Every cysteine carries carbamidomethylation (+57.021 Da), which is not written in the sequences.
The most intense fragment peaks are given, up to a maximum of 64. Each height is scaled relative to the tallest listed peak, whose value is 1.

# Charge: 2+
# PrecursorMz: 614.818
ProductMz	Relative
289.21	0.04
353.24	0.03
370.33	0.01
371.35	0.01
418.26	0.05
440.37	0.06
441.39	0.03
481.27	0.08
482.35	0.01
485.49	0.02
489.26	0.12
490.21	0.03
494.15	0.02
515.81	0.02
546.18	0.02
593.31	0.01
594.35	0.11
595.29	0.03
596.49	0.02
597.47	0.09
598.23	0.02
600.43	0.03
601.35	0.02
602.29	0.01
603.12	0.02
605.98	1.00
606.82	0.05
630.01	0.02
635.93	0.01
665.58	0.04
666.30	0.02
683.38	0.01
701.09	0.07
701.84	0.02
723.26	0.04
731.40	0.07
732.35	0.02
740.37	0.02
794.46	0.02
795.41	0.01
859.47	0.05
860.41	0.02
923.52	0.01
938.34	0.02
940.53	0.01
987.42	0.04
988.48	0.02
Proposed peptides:
#1 QLQQLEAENR, 99%
Elemental formula: C50H85N17O19
Explained intensity: 72%
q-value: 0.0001
Observed mass: 1227.621 Da
Assigned peaks: y2 (289.21), y3 (418.26), y4 (489.26), y6 (731.40), y7 (859.47), y8 (987.42), b8 (940.53), y5-H2O (600.43), b3-NH3 (353.24), b4-NH3 (481.27), b5-NH3 (594.35), b7-NH3 (794.46), prec-H2O(2+) (605.98), b4-NH3 iso1 (482.35), y4 iso1 (490.21), b5-NH3 iso1 (595.29), y6 iso1 (732.35), b7-NH3 iso1 (795.41), y7 iso1 (860.41), y8 iso1 (988.48)

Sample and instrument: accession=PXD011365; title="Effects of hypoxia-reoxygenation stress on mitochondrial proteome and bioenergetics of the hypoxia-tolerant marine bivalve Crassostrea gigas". This sample is of Magallana gigas origin. The sample: material: gill mitochondria; extract: phosphoprotein-enriched mitochondrial proteins. The proteins underwent trypsin digestion. MS2 resolution: low (0.5 m/z tolerance).